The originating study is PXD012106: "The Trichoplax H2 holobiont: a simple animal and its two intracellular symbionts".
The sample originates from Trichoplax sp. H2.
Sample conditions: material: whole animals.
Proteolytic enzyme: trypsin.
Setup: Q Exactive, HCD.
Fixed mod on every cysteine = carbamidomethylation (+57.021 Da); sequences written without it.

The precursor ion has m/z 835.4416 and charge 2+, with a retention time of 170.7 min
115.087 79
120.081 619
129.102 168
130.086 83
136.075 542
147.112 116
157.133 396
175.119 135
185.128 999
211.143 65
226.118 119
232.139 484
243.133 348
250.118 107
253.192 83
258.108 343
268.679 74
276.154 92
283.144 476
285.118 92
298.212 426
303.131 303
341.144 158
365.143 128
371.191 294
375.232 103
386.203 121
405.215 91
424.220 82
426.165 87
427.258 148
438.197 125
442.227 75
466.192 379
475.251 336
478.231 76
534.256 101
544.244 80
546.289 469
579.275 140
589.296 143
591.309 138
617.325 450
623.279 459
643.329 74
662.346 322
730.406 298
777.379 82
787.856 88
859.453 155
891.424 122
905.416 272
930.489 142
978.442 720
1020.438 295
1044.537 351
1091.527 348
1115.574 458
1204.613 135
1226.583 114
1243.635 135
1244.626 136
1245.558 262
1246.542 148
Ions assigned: 129.102 is y1-H2O | 130.086 is y1-NH3 | 147.112 is y1 | 157.133 is a2 | 185.128 is b2 | 276.154 is y2 | 298.212 is b3 | 371.191 is internal LEQ | 386.203 is y3-H2O | 427.258 is b4 | 442.227 is internal ALEQ | 475.251 is y4 | 546.289 is y5 | 617.325 is y6 | 730.406 is y7 | 859.453 is y8 | 930.489 is y9 | 1044.537 is y10 | 1115.574 is y11 | 1226.583 is y12-NH3 | 1243.635 is y12
Best match: IALEQANAELAAAQEK
P(correct): 99%
Bond coverage: 13 of 15; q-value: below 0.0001; Protein match: AAA+ ATPase domain-containing protein (TRIADDRAFT_20411, B3RPT9)